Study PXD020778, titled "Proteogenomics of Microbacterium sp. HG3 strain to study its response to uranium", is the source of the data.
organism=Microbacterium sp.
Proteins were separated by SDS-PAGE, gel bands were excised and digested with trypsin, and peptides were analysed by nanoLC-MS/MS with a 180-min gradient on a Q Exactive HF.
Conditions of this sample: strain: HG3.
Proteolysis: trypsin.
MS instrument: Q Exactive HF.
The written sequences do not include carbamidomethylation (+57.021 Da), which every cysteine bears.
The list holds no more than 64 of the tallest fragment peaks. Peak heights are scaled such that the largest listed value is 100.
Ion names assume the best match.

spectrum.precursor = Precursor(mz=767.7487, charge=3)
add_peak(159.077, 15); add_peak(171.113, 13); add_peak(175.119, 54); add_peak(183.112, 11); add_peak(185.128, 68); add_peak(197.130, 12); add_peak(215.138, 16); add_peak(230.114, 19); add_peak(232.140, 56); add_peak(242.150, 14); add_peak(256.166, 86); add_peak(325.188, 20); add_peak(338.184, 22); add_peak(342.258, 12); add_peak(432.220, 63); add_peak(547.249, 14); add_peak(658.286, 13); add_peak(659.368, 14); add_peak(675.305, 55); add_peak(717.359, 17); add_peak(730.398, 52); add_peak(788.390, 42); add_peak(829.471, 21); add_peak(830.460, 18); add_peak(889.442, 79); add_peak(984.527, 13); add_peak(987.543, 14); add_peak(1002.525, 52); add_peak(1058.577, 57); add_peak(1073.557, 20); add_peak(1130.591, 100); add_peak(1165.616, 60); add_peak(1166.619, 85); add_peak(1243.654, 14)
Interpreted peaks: [(175.12, "y1+ +R"), (232.14, "y2+ +G"), (432.22, "y4+ +AE"), (547.25, "y5+ +D"), (675.31, "y6+ +Q"), (788.39, "y7+ +L"), (889.44, "y8+ +T"), (1002.53, "y9+ +L"), (1073.56, "y10+ +A"), (1130.59, "y11+ +G"), (1243.65, "y12+ +L"), (659.37, "b7+"), (730.40, "b8+ +A"), (829.47, "b9+ +V"), (987.54, "b11+ +TG"), (1058.58, "b12+ +A"), (658.29, "y6-NH3+"), (984.53, "y9-H2O+"), (159.08, "internal-TG"), (171.11, "internal-VA"), (185.13, "internal-AL"), (197.13, "internal-LT-H2O"), (215.14, "internal-LT"), (230.11, "internal-TGA"), (242.15, "internal-LQ")]
Putative peptide: FRGAGVAAVTGALGALTLQDAEGR (prob. 99%)
Chemical formula: C99H165N31O32 | Error: +0.3 ppm | Cleavages seen: 15 of 23 | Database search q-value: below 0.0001